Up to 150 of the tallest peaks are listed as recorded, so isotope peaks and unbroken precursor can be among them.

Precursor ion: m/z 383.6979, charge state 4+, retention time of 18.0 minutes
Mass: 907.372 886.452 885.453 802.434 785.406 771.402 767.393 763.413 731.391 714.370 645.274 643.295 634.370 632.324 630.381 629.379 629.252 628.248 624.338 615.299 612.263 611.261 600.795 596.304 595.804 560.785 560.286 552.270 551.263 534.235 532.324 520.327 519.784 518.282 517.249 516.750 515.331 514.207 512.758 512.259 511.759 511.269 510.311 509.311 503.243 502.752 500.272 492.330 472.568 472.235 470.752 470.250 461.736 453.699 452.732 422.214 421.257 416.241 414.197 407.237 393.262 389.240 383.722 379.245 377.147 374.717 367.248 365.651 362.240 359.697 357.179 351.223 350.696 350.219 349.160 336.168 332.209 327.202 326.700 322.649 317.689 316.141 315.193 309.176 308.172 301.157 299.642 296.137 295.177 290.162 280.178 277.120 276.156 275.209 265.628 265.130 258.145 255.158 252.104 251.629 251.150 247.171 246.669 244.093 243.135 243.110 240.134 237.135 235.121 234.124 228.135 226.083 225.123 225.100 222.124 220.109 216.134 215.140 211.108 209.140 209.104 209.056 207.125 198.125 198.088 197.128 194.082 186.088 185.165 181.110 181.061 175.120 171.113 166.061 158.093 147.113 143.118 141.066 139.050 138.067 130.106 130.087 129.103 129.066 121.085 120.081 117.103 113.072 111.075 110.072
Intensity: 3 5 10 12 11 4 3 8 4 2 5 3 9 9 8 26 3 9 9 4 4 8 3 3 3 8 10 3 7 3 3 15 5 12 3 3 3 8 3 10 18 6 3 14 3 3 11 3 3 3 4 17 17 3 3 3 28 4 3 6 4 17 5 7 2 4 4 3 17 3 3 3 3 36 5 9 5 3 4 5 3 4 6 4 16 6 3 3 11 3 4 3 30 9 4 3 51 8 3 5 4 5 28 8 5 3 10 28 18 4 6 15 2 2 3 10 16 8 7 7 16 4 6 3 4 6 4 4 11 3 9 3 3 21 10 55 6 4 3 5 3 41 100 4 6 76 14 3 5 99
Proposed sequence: VQNAPHNFDFSKK
How sure: firm, 99%
Formula: C69H102N20O20; Calculated mass: 1530.7579 Da; Explained intensity: 38%; Backbone bonds with an ion: 11 of 12; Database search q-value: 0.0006; From protein: Vitellogenin A (VgA, A0A1L5LBJ0); Position in protein: 1316-1328; Neutral mass: 1530.762 Da
Assignments:
y1: 147.113
y2: 275.209
y3: 362.240
y4: 509.311
y4^2: 255.158
y5: 624.338
y6: 771.402
y7: 885.453
y8^2: 511.759
y9^2: 560.286
y10^2: 595.804
b2: 228.135
y1-H2O: 129.103
y1-NH3: 130.087
y8-H2O^2: 502.752
y8-NH3^2: 503.243
b2-NH3: 211.108
int NFD: 377.147
int HNFD: 514.207
int PHNFD: 611.261
imm(H): 110.072
imm(F): 120.081
imm(H) isotope: 111.075
imm(F) isotope: 121.085
y1-H2O isotope: 130.106
y4 isotope: 510.311
y8^2 isotope: 512.259
y8^2 2nd isotope: 512.758
y9^2 isotope: 560.785
y10^2 isotope: 596.304
int PHNFD isotope: 612.263
y7 isotope: 886.452
Probable second peptide in the scan: LVHAVNEIEK (3+, m/z 384.55): y2 276.156, b3 350.219, y3 389.240, b4 421.257, y4 518.282, b5 520.327, y5 632.324, b6 634.370, y6 731.391, b7 763.413, y7 802.434

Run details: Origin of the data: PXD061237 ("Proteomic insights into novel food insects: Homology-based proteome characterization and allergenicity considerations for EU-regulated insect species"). Digest: trypsin. The instrument used was Q Exactive HF.